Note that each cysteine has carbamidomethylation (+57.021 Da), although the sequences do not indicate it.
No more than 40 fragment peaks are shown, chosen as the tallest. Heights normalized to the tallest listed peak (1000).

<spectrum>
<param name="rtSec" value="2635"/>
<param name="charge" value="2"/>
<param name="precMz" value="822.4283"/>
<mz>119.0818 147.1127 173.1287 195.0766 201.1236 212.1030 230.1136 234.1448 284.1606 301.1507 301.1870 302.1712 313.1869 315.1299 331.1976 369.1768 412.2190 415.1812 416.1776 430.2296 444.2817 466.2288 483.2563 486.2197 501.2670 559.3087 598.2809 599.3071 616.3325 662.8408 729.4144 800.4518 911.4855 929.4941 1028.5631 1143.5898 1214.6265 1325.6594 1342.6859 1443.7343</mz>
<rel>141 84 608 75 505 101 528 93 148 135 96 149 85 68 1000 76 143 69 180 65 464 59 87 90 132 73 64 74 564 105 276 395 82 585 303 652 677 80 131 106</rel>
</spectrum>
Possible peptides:
1) SLTQADVEAIGDLPSK 99%
Precursor error: +0.4 ppm | Backbone bonds with an ion: 14 of 15
Fragment annotation:
* 147.1127 = y1
* 173.1287 = a2
* 201.1236 = b2
* 212.1030 = internal-TQ-H2O
* 230.1136 = internal-TQ
* 234.1448 = y2
* 284.1606 = b3-H2O
* 301.1507 = internal-TQA
* 302.1712 = b3
* 313.1869 = y3-H2O
* 315.1299 = internal-QAD
* 331.1976 = y3
* 412.2190 = b4-H2O
* 415.1812 = internal-ADVE
* 416.1776 = internal-TQAD
* 430.2296 = b4
* 444.2817 = y4
* 483.2563 = b5-H2O
* 501.2670 = b5
* 559.3087 = y5
* 598.2809 = b6-H2O
* 599.3071 = y6-NH3
* 616.3325 = y6
* 662.8408 = y13-H2O^2
* 729.4144 = y7
* 800.4518 = y8
* 911.4855 = y9-H2O
* 929.4941 = y9
* 1028.5631 = y10
* 1143.5898 = y11
* 1214.6265 = y12
* 1325.6594 = y13-NH3
* 1342.6859 = y13
* 1443.7343 = y14

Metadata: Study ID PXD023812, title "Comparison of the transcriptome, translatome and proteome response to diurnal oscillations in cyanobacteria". Sample species: Synechocystis sp. PCC 6803 substr. GT-I. The sample: strain: PCC 6803 substrain GT-I; material: cells; medium: BG-11; setting: turbidostat photobioreactor, artificial day-night light regime, 7% CO2. The peptides come from proteins digested with trypsin. Instrument: Q Exactive HF; fragmentation: HCD.